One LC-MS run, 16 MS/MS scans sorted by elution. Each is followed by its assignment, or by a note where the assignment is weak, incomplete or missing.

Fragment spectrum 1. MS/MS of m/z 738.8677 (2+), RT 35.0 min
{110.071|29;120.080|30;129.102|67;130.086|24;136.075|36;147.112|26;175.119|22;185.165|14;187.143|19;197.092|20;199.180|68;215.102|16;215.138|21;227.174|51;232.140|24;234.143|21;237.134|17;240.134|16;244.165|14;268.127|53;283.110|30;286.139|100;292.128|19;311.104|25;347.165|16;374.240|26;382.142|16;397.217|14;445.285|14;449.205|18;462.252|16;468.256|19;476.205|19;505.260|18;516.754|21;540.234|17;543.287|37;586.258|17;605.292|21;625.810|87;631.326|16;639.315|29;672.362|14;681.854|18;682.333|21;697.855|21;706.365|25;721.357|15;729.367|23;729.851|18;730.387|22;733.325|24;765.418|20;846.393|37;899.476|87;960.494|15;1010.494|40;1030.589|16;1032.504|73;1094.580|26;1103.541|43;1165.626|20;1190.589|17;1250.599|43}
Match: M(ox)YASK(gg)FGVVESK as its M+1 isotope
Match probability: 65%
Other candidates: anything else, probability 35%
Fragment assignments:
F immonium 120.080
y1-H2O 129.102
y1-NH3 130.086
Y immonium 136.075
y1 147.112
y2 234.143
a2 283.110
b2 311.104
b3 382.142
b7-H2O^2 449.205
y4 462.252
parent-CH4SO^2 706.365
parent-H2O^2 729.367
parent-NH3^2 729.851
y7 765.418
y9 1094.580
y10 1165.626

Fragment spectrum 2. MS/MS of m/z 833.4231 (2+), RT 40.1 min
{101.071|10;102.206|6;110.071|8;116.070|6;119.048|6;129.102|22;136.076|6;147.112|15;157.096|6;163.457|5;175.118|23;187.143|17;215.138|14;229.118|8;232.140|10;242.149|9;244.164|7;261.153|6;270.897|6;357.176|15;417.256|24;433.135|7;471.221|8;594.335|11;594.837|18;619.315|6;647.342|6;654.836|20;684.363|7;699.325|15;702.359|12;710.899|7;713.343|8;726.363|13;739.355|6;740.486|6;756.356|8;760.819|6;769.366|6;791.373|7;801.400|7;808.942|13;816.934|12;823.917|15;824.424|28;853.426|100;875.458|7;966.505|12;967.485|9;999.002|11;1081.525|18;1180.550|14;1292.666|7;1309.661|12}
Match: GALDGGLDIPHSDK(gg)R as its M+1 isotope
Match probability: 99%
Fragment assignments:
a2 101.071
H immonium 110.071
y1 175.118
int(LD) 229.118
b3 242.149
b4 357.176
y2 417.256
b6 471.221
y4 619.315
y11^2 654.836
b8 699.325
y5-NH3 739.355
parent-H2O^2 823.917
parent-H2O^2 isotope 824.424
y6 853.426
y7 966.505
y8 1081.525

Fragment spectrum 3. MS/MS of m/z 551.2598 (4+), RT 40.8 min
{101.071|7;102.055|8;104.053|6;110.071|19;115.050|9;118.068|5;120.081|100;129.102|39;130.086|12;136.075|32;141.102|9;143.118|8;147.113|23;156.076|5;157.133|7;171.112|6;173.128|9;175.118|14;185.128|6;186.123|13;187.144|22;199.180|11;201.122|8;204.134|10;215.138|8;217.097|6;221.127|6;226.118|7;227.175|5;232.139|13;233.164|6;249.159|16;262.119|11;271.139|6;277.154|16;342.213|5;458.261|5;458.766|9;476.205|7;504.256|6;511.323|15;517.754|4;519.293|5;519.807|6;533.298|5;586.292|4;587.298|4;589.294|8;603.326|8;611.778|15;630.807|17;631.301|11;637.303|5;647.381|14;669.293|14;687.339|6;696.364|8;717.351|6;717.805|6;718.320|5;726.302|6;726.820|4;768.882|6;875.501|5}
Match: FNK(gg)VFNN(deam)GMSNHSTITM(ox)K as its M+1 isotope
Match probability: 65%
Other candidates: anything else, probability 35%
Fragment assignments:
M immonium 104.053
H immonium 110.071
F immonium 120.081
y1-H2O 129.102
y1-NH3 130.086
y1 147.113
b2 262.119
b3 504.256
y9^2 517.754
b4-NH3 586.292
b4-NH3 isotope 587.298
b4 603.326
y11^2 611.778
y12^2 669.293
y6 696.364
y13-NH3^2 717.805

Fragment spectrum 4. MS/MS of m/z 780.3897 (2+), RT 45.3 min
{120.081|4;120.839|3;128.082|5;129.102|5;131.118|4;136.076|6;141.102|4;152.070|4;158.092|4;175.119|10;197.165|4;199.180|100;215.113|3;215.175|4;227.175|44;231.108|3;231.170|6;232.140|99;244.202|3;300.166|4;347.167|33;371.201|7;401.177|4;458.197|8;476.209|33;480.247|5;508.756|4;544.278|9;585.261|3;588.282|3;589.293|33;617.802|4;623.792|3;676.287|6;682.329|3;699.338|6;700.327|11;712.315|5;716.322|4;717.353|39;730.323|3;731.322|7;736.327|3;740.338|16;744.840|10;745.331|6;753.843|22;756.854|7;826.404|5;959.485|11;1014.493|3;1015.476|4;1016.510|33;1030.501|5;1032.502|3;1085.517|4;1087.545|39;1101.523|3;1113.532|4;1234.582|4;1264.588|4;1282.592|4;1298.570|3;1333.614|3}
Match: K(gg)GN(deam)IELGGSLEDGR
Match probability: 85%
Other candidates: K(gg)GNIELGGSLEDGR as its M+1 isotope, probability 5%
The extra dalton could be deamidation or an isotope peak.
Fragment assignments for the first candidate:
y1-NH3 158.092
y1 175.119
y2-NH3 215.113
y2 232.140
b2 300.166
y3 347.167
y4-H2O 458.197
y4 476.209
y5 589.293
y7-NH3 716.322
y10-H2O 1014.493
y10-NH3 1015.476
y10 1032.502

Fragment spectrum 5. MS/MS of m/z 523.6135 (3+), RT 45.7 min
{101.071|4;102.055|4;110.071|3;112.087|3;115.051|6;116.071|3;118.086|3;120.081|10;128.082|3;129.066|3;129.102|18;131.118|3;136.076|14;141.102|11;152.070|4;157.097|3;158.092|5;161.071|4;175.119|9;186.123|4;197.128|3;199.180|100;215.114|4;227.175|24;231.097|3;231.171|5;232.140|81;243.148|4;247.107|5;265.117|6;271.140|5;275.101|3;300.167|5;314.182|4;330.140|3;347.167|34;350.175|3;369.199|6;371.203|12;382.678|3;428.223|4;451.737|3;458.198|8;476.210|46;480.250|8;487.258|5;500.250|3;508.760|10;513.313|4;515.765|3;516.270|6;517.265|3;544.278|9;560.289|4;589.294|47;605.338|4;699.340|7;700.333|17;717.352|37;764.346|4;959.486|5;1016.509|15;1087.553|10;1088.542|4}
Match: KYGVK(gg)LTM(ox)FHGR as its M+2 isotope
Match probability: 90%
Other candidates: K(gg)YGVKLTM(ox)FHGR as its M+2 isotope, probability 10%
These differ only in where the modification sits.
Fragment assignments for the first candidate:
H immonium 110.071
R-NH3 immonium 112.087
F immonium 120.081
Y immonium 136.076
y1-NH3 158.092
y1 175.119
y2-NH3 215.114
y2 232.140
y3 369.199
y6^2 382.678
y4 516.270
parent-NH3^3 517.265
y8^2 560.289
y6 764.346

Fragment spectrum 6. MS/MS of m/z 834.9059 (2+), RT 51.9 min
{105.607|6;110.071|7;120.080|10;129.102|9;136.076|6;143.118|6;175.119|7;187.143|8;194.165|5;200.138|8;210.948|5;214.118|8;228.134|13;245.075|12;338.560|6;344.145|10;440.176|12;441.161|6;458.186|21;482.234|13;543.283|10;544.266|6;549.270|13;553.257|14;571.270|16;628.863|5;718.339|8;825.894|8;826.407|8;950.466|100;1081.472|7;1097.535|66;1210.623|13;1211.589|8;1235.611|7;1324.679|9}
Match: EDVNIFPEK(gg)GSYR as its M+1 isotope
Match probability: 99%
Fragment assignments:
F immonium 120.080
Y immonium 136.076
y1 175.119
int(NI-CO) 200.138
int(VN) 214.118
int(NI) 228.134
b2 245.075
b3 344.145
b4-H2O 440.176
b4-NH3 441.161
b4 458.186
y4 482.234
y8^2 549.270
b5-H2O 553.257
b5 571.270
b6 718.339
parent-NH3^2 825.894
y7 950.466
y8 1097.535
y9 1210.623

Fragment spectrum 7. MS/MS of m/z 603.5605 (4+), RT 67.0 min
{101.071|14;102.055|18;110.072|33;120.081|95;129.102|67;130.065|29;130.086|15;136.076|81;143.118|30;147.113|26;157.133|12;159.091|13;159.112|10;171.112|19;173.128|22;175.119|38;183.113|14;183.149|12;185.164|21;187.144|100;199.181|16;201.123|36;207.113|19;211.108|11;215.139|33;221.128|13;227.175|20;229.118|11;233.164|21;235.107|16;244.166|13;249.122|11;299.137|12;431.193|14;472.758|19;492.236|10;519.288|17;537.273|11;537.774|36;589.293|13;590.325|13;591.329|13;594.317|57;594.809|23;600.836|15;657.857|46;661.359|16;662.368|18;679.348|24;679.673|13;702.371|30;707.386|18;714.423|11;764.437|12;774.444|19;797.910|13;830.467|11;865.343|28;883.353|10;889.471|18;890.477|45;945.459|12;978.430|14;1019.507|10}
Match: EVSHEWDLVNK(gg)QKPIWMR as its M+2 isotope
Match probability: 90%
Other candidates: EVSHEWDLVNKQK(gg)PIWMR as its M+2 isotope, probability 10%
These differ only in where the modification sits.
Fragment assignments for the first candidate:
Q immonium 101.071
a1 102.055
H immonium 110.072
W immonium 159.091
y1 175.119
a2 201.123
b2-H2O 211.108
b2 229.118
y3 492.236
y8^2 600.836
y9^2 657.857
y5 702.371
y10^2 707.386
y6 830.467
b7-H2O 865.343
b7 883.353
b8-H2O 978.430

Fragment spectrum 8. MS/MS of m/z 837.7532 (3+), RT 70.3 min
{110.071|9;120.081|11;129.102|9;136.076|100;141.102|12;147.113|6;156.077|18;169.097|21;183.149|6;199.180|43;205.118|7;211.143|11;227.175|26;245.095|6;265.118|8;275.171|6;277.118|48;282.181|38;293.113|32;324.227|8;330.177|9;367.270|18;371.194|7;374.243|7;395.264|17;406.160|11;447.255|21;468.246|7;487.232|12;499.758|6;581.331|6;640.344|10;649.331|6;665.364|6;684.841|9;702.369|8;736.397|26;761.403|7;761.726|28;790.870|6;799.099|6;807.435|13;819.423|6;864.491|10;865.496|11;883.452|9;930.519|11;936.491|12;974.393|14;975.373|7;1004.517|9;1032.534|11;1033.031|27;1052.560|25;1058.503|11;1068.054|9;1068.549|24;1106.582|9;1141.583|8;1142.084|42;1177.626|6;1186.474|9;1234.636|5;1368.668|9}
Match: APLIPNHPPDNSDPDPTTAIK(gg)SV as its M+1 isotope
Match probability: 90%
Fragment assignments:
H immonium 110.071
a2 141.102
b2 169.097
y2 205.118
b3 282.181
int(PLI) 324.227
a4 367.270
int(PTTA) 371.194
b4 395.264
y3 447.255
b15^2 790.870
y8 930.519
b10 1052.560
y19^2 1058.503

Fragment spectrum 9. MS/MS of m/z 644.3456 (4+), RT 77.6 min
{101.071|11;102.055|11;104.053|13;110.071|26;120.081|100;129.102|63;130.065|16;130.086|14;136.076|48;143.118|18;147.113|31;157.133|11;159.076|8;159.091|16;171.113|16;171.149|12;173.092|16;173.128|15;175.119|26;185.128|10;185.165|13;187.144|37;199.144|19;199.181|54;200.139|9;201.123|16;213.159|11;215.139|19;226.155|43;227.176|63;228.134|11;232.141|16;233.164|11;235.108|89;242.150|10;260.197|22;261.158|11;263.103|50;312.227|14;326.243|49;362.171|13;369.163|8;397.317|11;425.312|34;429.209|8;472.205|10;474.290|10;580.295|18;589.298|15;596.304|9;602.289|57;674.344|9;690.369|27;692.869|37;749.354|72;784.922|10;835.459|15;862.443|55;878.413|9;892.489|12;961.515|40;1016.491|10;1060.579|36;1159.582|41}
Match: DFVADK(gg)LTAIPKPEGSVTDVDLK as its M+2 isotope
Match probability: 90%
Fragment assignments:
E immonium 102.055
F immonium 120.081
y1-H2O 129.102
y1-NH3 130.086
y1 147.113
a2 235.108
y2 260.197
b2 263.103
b3 362.171
int(ADK(gg)) 429.209
y4 474.290
y11^2 580.295
int(PKPEGS) 596.304
y6 690.369
y13^2 692.869
y16^2 835.459
y11 1159.582

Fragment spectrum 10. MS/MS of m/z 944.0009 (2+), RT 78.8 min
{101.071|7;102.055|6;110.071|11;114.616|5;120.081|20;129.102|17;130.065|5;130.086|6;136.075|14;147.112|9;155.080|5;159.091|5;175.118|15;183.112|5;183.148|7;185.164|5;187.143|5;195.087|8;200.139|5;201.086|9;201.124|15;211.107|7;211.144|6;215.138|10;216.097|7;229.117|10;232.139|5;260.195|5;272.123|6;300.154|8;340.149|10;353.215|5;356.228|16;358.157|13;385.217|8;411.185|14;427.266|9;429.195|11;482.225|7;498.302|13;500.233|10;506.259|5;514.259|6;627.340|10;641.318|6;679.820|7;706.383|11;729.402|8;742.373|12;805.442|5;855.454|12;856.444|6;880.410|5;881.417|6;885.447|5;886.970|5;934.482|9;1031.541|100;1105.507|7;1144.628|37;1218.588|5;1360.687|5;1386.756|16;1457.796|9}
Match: EVEAAK(gg)LPEVSLDMLK as its M+1 isotope
Match probability: 99%
Fragment assignments:
a1 102.055
y1-H2O 129.102
y1-NH3 130.086
y1 147.112
int(LP-CO) 183.148
int(EA) 201.086
a2 201.124
b2-H2O 211.107
int(LP) 211.144
b2 229.117
y2 260.195
int(EAA) 272.123
int(VEA) 300.154
b3-H2O 340.149
int(K(gg)L) 356.228
b3 358.157
int(AAK(gg)) 385.217
b4-H2O 411.185
int(AK(gg)L) 427.266
b4 429.195
b5-H2O 482.225
int(AAK(gg)L) 498.302
b5 500.233
y4 506.259
int(EAAK(gg)) 514.259
y6 706.383
y12^2 729.402
b6 742.373
y7 805.442
b7 855.454
y8 934.482
y9 1031.541
y10 1144.628
y11 1386.756
y12 1457.796

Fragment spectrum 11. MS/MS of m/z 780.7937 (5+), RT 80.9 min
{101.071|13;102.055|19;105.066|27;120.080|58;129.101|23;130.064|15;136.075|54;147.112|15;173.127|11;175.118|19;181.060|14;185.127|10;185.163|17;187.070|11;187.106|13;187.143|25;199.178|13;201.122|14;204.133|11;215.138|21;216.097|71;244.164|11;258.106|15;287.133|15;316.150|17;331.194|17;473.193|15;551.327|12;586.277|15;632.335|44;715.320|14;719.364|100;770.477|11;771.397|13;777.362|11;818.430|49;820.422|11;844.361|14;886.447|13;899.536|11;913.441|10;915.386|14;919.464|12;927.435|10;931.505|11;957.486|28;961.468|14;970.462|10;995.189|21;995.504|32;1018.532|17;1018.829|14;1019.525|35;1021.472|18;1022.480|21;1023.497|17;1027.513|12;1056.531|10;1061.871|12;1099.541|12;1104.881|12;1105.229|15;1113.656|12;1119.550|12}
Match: SQADALEEALDVDDLEADRKPEDLQLSIVSGEK(gg)GK as its M+2 isotope
Match probability: 90%
Fragment assignments:
Q immonium 101.071
E immonium 102.055
y1-H2O 129.101
y1 147.112
y2-NH3 187.106
y2 204.133
b2 216.097
int(ADA) 258.106
b3 287.133
b5 473.193
b6 586.277
y5 632.335
b7 715.320
y6 719.364
y7 818.430
b8 844.361
b9 915.386
y8 931.505
y25^3 957.486
y26^3 995.189
y9 1018.532
b28^3 1027.513
y28^3 1061.871
y29^3 1104.881

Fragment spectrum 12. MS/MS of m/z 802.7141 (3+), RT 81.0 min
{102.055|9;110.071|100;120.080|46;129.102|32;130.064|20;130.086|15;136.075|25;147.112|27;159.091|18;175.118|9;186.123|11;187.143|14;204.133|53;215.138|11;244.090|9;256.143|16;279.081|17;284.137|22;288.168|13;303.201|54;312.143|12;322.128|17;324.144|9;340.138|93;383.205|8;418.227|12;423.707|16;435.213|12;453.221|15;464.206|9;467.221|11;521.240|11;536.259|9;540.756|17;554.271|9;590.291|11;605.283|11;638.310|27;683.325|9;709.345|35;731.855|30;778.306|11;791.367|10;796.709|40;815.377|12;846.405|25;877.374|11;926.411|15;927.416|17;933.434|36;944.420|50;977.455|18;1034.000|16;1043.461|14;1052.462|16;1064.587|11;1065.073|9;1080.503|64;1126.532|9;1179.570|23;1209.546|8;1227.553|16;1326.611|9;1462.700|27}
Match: HW(ox)ITFNEPWVFSHAGYDVGK
Match probability: 55%
Other candidates: H(ox)WITFNEPWVFSHAGYDVGK, probability 20%; anything else, probability 25%
These differ only in where the modification sits.
Fragment assignments for the first candidate:
E immonium 102.055
H immonium 110.071
F immonium 120.080
y1-H2O 129.102
y1-NH3 130.086
Y immonium 136.075
y1 147.112
W immonium 159.091
y2-H2O 186.123
int(IT-CO) 187.143
y2 204.133
int(IT) 215.138
int(NE) 244.090
int(PW-CO) 256.143
int(PW) 284.137
y3 303.201
a2 312.143
b2-H2O 322.128
b2 340.138
int(PWV) 383.205
y4 418.227
y8^2 423.707
b3-H2O 435.213
b3 453.221
y9^2 467.221
b8^2 521.240
b4-H2O 536.259
y10^2 540.756
b4 554.271
y11^2 590.291
y6 638.310
y12^2 683.325
y7 709.345
y13^2 731.855
parent-H2O^3 796.709
b6 815.377
y8 846.405
b7-H2O 926.411
b7-H2O isotope 927.416
y9 933.434
b7 944.420
y17^2 977.455
y18^2 1034.000
b17-H2O^2 1043.461
b17^2 1052.462
y10 1080.503
y11 1179.570
b9-H2O 1209.546
b9 1227.553
b10 1326.611
y13 1462.700

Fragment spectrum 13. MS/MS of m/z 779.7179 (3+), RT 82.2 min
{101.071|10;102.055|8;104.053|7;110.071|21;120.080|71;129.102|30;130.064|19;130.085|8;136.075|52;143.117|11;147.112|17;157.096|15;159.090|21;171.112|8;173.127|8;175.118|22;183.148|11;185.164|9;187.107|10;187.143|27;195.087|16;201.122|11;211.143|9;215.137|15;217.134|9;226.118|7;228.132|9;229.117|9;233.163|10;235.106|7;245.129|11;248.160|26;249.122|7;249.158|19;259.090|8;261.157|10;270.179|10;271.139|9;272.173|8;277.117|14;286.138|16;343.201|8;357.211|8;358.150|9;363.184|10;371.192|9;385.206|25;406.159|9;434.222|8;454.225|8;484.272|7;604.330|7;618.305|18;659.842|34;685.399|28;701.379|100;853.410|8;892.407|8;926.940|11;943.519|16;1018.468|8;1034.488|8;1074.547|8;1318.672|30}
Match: VGLDVFEEEPFMK(gg)PGLADTK as its M+1 isotope
Match probability: 99%
Fragment assignments:
E immonium 102.055
M immonium 104.053
F immonium 120.080
a2 129.102
y1-NH3 130.085
int(GL-CO) 143.117
y1 147.112
b2 157.096
int(GL) 171.112
int(LD-CO) 201.122
int(PF-CO) 217.134
int(LD) 229.117
int(PF) 245.129
y2 248.160
int(FE-CO) 249.122
int(EE) 259.090
b3 270.179
int(FE) 277.117
int(GLD) 286.138
a4 357.211
y3 363.184
b4 385.206
int(FEE) 406.159
y4 434.222
int(PGLAD) 454.225
b5 484.272
y6 604.330
int(PFMK(gg)) 618.305
y11^2 659.842
y7 701.379
y14^2 853.410
y15^2 926.940
y8 943.519
b9 1018.468
y9 1074.547
y11 1318.672

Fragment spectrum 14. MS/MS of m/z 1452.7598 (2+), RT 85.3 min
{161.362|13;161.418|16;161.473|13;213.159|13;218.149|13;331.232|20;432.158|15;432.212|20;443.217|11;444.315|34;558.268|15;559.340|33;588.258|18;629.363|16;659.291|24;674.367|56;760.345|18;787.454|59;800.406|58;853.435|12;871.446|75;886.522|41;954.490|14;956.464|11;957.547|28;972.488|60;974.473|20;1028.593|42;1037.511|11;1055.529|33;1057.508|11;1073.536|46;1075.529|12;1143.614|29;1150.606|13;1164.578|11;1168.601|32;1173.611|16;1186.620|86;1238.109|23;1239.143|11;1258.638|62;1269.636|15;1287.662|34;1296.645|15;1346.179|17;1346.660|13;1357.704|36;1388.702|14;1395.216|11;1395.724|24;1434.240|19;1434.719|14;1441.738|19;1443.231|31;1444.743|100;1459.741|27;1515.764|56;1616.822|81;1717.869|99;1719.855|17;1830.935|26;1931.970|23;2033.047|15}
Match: IVTDEK(gg)ATTLTTASVDDAAVIDDLIAK as its M+1 isotope
Match probability: 99%
Fragment assignments:
b2 213.159
y2 218.149
y3 331.232
y4 444.315
b5 558.268
y5 559.340
int(TDEK(gg)) 588.258
y6 674.367
y7 787.454
b6 800.406
b7-H2O 853.435
b7 871.446
y8 886.522
b8-H2O 954.490
y9 957.547
b8 972.488
y10 1028.593
b9-H2O 1055.529
b9 1073.536
y11 1143.614
b22-NH3^2 1164.578
b10-H2O 1168.601
y22^2 1173.611
b10 1186.620
y12 1258.638
b11-H2O 1269.636
b11 1287.662
y25^2 1346.179
y13 1357.704
b12 1388.702
y26^2 1395.724
b13-H2O 1441.738
parent-H2O^2 1443.231
y14 1444.743
b13 1459.741
y15 1515.764
y16 1616.822
y17 1717.869
y18 1830.935
y19 1931.970
y20 2033.047

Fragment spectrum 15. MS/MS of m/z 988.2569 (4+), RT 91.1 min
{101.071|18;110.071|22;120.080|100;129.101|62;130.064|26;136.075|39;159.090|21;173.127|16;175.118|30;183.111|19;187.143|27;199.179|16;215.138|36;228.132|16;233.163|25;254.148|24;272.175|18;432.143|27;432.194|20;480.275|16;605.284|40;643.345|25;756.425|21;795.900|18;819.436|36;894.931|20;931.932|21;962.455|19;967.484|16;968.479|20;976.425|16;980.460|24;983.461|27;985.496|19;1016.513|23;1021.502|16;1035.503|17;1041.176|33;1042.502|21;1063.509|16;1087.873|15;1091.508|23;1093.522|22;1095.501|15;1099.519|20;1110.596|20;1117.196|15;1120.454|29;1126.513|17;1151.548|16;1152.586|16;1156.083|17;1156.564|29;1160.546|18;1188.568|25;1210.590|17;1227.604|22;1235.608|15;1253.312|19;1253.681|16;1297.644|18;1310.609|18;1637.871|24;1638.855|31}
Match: GLK(gg)EEFEEHAEKVNTLTELPSNEDLLILYGLYK as its M+1 isotope
Match probability: 45%
Other candidates: GLKEEFEEHAEK(gg)VNTLTELPSNEDLLILYGLYK as its M+1 isotope, probability 10%; anything else, probability 45%
These differ only in where the modification sits.
Fragment assignments for the first candidate:
H immonium 110.071
F immonium 120.080
y1-H2O 129.101
Y immonium 136.075
y4 480.275
y5 643.345
y6 756.425
y14^2 819.436
b17^2 1035.503
b18-NH3^2 1091.508
b19^2 1156.564
y14 1637.871

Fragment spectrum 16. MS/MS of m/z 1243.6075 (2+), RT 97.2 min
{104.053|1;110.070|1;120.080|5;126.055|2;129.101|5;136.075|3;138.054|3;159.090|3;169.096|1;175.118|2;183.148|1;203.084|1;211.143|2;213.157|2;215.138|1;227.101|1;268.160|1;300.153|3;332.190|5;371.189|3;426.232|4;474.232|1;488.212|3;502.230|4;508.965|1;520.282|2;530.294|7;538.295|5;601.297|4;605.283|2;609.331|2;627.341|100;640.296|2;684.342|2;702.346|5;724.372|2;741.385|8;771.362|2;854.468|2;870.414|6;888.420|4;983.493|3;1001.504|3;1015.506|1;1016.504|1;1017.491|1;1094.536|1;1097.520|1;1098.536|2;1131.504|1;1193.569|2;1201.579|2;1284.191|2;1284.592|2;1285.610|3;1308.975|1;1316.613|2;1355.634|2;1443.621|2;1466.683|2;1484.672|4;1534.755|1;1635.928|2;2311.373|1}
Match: LADAMVTWIEAWDELNPPTK(gg)A as its M+1 isotope
Match probability: 95%
Other candidates: LADAMVTWIEAWDELNPPAASGK as its M+1 isotope, probability 5%
More than one sequence is compatible with the scan.
Fragment assignments for the first candidate:
M immonium 104.053
W immonium 159.090
int(AM) 203.084
b3 300.153
y2 332.190
b4 371.189
a5 474.232
b5 502.230
y4 530.294
int(PPTK(gg)) 538.295
b6 601.297
y5-H2O 609.331
y5 627.341
b7-H2O 684.342
b7 702.346
y6 741.385
y7 854.468
b8-H2O 870.414
b8 888.420
b9-H2O 983.493
b9 1001.504
y9 1098.536
b11 1201.579
y11 1355.634
y12-H2O 1466.683
y12 1484.672

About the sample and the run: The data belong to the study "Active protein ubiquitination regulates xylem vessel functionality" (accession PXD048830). Sampled organism(s): Arabidopsis thaliana. Arabidopsis seedlings carrying inducible VND7-VP16-GR, vector control, and seiv6 or seiv9 suppressor mutants were treated with dexamethasone or DMSO for 6 h. Ubiquitinated peptides were enriched and profiled to see how VND7 induction changes ubiquitination and how seiv mutations disturb it. Recorded for this sample: material: seedling; treatment: dexamethasone (DEX); dose: 10 uM; time: 6 h; medium: Murashige and Skoog medium; extract: ubiquitin remnant (K-ε-GG) peptide immunoprecipitation. The peptides result from digestion with trypsin. Instrument: Q Exactive Plus; fragmentation: HCD.